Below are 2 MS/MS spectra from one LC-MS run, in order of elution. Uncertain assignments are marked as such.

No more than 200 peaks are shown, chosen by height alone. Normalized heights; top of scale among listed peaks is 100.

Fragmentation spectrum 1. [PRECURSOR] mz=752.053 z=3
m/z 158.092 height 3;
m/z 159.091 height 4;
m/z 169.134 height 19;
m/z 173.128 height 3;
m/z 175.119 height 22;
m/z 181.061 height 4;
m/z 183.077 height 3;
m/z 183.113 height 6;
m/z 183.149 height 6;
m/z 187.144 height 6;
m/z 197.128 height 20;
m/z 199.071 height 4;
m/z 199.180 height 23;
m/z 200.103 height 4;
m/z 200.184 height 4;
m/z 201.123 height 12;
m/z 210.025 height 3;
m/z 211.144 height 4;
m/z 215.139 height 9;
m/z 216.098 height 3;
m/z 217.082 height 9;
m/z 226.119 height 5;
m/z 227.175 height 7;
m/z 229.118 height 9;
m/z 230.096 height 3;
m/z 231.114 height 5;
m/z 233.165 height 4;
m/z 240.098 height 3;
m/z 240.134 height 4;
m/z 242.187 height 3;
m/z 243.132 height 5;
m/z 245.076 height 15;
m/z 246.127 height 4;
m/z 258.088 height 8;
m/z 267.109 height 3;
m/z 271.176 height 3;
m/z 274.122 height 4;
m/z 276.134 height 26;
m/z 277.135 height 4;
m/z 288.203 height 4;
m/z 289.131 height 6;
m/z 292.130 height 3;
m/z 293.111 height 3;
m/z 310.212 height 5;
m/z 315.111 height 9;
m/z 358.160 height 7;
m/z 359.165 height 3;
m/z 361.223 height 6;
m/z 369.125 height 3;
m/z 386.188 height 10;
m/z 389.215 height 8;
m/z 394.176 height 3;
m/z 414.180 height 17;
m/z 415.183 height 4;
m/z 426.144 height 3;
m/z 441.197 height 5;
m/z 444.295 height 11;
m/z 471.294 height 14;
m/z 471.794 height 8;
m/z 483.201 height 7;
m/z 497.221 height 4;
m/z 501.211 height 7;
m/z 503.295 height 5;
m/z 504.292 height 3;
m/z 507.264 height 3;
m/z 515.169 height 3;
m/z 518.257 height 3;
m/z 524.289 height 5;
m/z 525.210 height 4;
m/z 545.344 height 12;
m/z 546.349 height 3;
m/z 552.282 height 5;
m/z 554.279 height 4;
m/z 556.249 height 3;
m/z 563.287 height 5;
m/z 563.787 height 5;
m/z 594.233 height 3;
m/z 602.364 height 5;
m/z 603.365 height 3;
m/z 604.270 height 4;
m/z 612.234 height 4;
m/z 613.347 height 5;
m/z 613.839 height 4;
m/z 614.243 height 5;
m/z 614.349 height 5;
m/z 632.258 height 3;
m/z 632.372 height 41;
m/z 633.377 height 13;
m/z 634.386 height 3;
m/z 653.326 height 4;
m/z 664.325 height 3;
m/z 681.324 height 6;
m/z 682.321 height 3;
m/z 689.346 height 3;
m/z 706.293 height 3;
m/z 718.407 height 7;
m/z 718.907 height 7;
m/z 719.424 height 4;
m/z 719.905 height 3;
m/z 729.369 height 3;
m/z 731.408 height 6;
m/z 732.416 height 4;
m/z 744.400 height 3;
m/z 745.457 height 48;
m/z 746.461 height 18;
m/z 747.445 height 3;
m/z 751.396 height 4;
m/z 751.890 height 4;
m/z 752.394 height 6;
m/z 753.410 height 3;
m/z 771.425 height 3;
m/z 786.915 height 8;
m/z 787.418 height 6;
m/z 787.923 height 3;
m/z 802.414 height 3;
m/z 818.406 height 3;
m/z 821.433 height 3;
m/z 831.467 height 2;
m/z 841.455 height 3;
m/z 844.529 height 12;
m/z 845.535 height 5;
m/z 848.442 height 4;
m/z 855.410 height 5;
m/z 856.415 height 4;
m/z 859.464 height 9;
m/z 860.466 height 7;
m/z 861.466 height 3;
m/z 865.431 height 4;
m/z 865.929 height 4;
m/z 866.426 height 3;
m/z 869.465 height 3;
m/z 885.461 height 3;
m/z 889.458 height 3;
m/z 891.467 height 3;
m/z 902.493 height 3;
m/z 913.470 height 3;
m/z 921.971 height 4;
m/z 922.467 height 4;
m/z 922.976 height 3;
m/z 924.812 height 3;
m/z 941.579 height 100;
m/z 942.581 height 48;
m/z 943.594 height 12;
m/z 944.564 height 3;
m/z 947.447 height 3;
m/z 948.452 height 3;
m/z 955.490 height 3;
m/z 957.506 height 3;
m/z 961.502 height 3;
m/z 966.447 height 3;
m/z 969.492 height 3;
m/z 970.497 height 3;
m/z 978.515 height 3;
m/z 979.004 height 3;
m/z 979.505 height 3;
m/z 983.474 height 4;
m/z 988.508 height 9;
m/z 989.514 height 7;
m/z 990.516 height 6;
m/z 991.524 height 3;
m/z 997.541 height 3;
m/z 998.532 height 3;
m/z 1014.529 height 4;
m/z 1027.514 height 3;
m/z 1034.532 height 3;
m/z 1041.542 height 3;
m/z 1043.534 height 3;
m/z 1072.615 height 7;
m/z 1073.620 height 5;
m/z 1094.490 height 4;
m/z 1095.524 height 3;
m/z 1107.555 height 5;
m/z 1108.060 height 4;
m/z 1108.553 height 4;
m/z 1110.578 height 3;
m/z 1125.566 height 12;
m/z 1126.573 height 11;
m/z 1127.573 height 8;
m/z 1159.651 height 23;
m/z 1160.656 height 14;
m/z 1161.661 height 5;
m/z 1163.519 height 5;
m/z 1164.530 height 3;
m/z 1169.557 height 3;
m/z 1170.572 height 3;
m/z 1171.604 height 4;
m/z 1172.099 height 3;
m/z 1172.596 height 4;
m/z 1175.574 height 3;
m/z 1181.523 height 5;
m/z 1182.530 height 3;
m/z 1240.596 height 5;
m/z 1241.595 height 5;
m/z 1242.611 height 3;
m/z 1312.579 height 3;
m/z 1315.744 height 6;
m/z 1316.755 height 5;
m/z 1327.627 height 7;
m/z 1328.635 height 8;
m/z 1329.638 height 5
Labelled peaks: 158.09 = y1-17, 175.12 = y1, 271.18 = y2-17, 288.20 = y2, 503.30 = y4, 554.28 = y9-18^2+, 563.29 = y9^2+, 563.79 = y9^2+ isotope, 602.36 = y5, 603.37 = y5 isotope, 731.41 = y6, 732.42 = y6 isotope, 841.46 = y7-18, 859.46 = y7, 860.47 = y7 isotope, 861.47 = y7 2nd isotope, 970.50 = y8-18, 983.47 = b16^2+, 988.51 = y8, 989.51 = y8 isotope, 990.52 = y8 2nd isotope, 991.52 = y8 3rd isotope, 1014.53 = b8, 1107.56 = y9-18, 1108.55 = y9-18 isotope, 1125.57 = y9, 1126.57 = y9 isotope, 1127.57 = y9 2nd isotope
Candidate sequences:
#1 EELLC(+57.02)LKQNHEQEVNTLR at M+1 (tentative, 45%)
#2 EELIC(+57.02)LKQNHEQEVNTLR at M+1 (tentative, 45%)
Leucine and isoleucine cannot be told apart here.

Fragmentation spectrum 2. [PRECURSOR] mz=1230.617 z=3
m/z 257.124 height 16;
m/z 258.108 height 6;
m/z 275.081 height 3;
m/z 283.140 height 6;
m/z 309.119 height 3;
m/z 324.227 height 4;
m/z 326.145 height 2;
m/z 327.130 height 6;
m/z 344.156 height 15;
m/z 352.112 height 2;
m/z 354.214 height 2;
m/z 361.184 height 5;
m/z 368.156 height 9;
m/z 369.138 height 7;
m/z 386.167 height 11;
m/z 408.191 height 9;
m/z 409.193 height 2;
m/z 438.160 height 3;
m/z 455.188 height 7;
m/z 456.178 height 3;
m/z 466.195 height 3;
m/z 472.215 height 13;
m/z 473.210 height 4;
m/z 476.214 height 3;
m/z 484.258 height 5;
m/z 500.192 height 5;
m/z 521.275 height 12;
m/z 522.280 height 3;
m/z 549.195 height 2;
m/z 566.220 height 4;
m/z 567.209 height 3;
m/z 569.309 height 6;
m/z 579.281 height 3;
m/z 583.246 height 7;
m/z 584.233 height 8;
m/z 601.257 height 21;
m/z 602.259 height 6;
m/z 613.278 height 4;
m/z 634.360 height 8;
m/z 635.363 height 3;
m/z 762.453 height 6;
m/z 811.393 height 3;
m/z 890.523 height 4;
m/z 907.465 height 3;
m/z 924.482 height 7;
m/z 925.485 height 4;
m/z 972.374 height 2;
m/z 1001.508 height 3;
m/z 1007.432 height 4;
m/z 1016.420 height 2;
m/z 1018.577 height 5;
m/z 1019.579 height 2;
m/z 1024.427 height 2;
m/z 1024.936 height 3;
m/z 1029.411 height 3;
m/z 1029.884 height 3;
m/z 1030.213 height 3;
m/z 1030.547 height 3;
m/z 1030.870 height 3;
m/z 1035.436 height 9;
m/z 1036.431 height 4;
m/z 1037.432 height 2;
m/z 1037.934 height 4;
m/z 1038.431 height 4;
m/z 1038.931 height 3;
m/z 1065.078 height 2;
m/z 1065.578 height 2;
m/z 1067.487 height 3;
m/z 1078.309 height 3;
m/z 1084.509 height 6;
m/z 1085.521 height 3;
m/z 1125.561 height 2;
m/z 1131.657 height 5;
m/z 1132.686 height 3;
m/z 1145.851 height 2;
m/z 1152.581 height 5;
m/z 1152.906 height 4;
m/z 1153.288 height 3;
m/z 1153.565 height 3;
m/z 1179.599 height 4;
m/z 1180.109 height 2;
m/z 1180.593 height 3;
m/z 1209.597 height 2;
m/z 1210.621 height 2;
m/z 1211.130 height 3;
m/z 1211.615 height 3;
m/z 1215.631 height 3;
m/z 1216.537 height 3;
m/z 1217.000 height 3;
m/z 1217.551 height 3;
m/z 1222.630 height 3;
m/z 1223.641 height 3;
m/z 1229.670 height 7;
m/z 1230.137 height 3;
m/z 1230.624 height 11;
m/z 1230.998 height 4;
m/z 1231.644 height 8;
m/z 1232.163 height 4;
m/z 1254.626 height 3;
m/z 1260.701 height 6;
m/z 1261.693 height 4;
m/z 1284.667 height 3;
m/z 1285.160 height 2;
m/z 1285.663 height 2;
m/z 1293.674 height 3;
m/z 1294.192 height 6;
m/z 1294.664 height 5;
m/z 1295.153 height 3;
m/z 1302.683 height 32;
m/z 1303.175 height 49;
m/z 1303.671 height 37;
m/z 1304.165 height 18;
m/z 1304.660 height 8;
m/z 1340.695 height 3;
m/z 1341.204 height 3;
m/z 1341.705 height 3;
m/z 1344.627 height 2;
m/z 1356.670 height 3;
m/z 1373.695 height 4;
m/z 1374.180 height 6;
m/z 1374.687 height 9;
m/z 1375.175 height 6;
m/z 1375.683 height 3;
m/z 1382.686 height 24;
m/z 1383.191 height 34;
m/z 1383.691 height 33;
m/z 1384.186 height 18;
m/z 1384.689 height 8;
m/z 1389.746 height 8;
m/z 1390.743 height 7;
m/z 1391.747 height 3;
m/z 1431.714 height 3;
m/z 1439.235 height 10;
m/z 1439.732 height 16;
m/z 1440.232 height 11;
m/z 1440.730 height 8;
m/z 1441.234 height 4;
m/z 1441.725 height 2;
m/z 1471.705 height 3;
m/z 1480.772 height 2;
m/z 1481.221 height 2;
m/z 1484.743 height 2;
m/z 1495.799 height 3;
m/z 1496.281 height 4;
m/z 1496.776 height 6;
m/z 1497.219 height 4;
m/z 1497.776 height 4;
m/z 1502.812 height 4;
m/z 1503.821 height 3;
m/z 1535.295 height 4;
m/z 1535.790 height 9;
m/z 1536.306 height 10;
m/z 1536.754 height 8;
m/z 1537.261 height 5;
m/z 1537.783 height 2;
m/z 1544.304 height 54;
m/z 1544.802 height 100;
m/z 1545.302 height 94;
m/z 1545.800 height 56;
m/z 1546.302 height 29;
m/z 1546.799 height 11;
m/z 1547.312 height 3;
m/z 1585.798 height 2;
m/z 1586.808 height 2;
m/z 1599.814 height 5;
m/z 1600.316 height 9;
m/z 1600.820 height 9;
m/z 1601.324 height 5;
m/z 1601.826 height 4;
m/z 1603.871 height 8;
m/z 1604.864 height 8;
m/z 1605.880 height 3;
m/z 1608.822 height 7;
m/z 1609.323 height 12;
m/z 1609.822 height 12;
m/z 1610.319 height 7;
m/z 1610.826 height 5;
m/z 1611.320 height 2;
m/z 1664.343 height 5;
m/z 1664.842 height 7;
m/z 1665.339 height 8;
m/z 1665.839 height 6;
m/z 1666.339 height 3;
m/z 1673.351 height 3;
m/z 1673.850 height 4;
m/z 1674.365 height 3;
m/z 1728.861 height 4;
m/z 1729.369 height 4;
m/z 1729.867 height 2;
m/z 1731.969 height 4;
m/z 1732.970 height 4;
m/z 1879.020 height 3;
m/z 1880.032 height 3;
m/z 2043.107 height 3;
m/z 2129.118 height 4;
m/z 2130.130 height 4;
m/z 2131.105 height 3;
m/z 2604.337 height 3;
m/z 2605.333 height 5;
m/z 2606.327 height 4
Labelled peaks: 257.12 = internal-QQ, 258.11 = internal-QE, 324.23 = internal-PLL, 326.15 = b3-18, 327.13 = b3-17, 344.16 = b3, 368.16 = internal-QQE-18, 386.17 = internal-QQE, 408.19 = y3, 409.19 = y3 isotope, 455.19 = b4-17, 466.20 = internal-SYQS, 472.22 = b4, 476.21 = internal-PSYQ, 484.26 = internal-PLLC(+57.02), 521.28 = y4, 522.28 = y4 isotope, 583.25 = b5-18, 584.23 = b5-17, 601.26 = b5, 602.26 = b5 isotope, 634.36 = y5, 635.36 = y5 isotope, 762.45 = y6, 811.39 = b7, 890.52 = y7, 924.48 = b8, 925.49 = b8 isotope, 1018.58 = y8, 1019.58 = y8 isotope, 1065.08 = y17^2+, 1065.58 = y17^2+ isotope, 1067.49 = b9-17, 1084.51 = b9, 1085.52 = b9 isotope, 1131.66 = y9, 1210.62 = y19^2+, 1211.13 = y19^2+ isotope, 1260.70 = y10, 1293.67 = y21-18^2+, 1302.68 = y21^2+, 1303.18 = y21^2+ isotope, 1303.67 = y21^2+ 2nd isotope, 1304.17 = y21^2+ 3rd isotope, 1373.70 = y22-18^2+, 1374.18 = y22-17^2+, 1374.69 = y22-17^2+ isotope, 1382.69 = y22^2+, 1383.19 = y22^2+ isotope, 1383.69 = y22^2+ 2nd isotope, 1384.19 = y22^2+ 3rd isotope, 1389.75 = y11, 1390.74 = y11 isotope, 1391.75 = y11 2nd isotope, 1439.24 = y23^2+, 1439.73 = y23^2+ isotope, 1440.23 = y23^2+ 2nd isotope, 1440.73 = y23^2+ 3rd isotope, 1502.81 = y12, 1503.82 = y12 isotope, 1535.30 = y25-18^2+, 1535.79 = y25-17^2+, 1544.30 = y25^2+, 1544.80 = y25^2+ isotope, 1545.30 = y25^2+ 2nd isotope, 1545.80 = y25^2+ 3rd isotope, 1599.81 = y26-18^2+, 1600.32 = y26-18^2+ isotope, 1600.82 = y26-18^2+ 2nd isotope, 1601.32 = y26-18^2+ 3rd isotope, 1603.87 = y13, 1604.86 = y13 isotope, 1605.88 = y13 2nd isotope, 1608.82 = y26^2+, 1609.32 = y26^2+ isotope, 1609.82 = y26^2+ 2nd isotope, 1610.32 = y26^2+ 3rd isotope, 1664.34 = y27-17^2+, 1664.84 = y27-17^2+ isotope, 1665.34 = y27-17^2+ 2nd isotope, 1665.84 = y27-17^2+ 3rd isotope, 1731.97 = y14, 1732.97 = y14 isotope, 1879.02 = y15, 1880.03 = y15 isotope, 2129.12 = y17, 2130.13 = y17 isotope, 2604.34 = y21, 2605.33 = y21 isotope, 2606.33 = y21 2nd isotope
Candidate sequences:
#1 SQQQEPLLC(+57.02)PSYQSYFKTIEELQQKILC(+57.02)TK at M+2 (firm, 99%)

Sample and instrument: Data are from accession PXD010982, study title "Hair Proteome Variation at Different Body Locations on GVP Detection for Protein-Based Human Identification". Sample: Homo sapiens. Sample conditions: material: hair. Enzymatic digestion was performed using trypsin. Acquired on Q Exactive with HCD.